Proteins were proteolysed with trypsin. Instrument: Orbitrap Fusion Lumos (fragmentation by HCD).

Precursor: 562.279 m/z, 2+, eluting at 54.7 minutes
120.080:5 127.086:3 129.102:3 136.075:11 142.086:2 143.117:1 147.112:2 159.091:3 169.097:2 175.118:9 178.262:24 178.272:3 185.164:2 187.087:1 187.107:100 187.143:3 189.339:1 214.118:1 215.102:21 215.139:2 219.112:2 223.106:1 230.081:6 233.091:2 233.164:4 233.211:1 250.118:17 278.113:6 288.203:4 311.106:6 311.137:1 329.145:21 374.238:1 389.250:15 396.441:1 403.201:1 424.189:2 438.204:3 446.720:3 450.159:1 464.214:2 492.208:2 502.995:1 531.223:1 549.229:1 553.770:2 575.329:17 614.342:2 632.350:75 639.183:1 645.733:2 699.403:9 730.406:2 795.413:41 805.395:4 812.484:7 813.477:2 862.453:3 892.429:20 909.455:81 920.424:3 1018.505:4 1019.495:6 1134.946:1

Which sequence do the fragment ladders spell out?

For precursor m/z 562.279 and charge 2+: neutral mass 1122.543 Da.

Take water plus a proton (19.018) as the start and read the y series from the C-terminus:
y1 175.118: +156.100 = R
y2 288.203: +113.085 = L/I
y3 389.250: +101.047 = T
y4 575.329: +186.079 = W
y5 632.350: +57.021 = G
y6 795.413: +163.063 = Y
y7 909.455: +114.042 = N
The gap from the last y ion to the whole peptide (MH+) is 214.10, which corresponds to a gap that could be D + V

b ions in order from the N-terminus, measured from a proton (1.007):
b2 215.102: +214.095 = a gap that could be D + V
b3 329.145: +114.043 = N
b4 492.208: +163.063 = Y
b5 549.229: +57.021 = G

Sequence with mass gaps: [gap 214.095]NYGWTLR. Each L may be isoleucine.

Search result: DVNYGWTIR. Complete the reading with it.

DV accounts for the 214.095 gap (calc. 214.095).
Calculated mass 1122.546 Da; observed 1122.543 Da.

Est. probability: 0.99
Matched peaks:
  175.118 y1
  288.203 y2
  389.250 y3
  575.329 y4
  632.350 y5
  795.413 y6
  909.455 y7
  215.102 b2
  329.145 b3
  492.208 b4
  549.229 b5
  614.342 y5-H2O
  892.429 y7-NH3
  446.720 y7-NH3 2+
  311.137 b3-H2O
  531.223 b5-H2O
  187.107 a2
  464.214 a4
  553.770 prec-NH3 2+
  187.143 internal TI-CO
  214.118 internal VN
  215.139 internal TI
  250.118 internal NY-CO
  278.113 internal NY
  136.075 imm Y
  159.091 imm W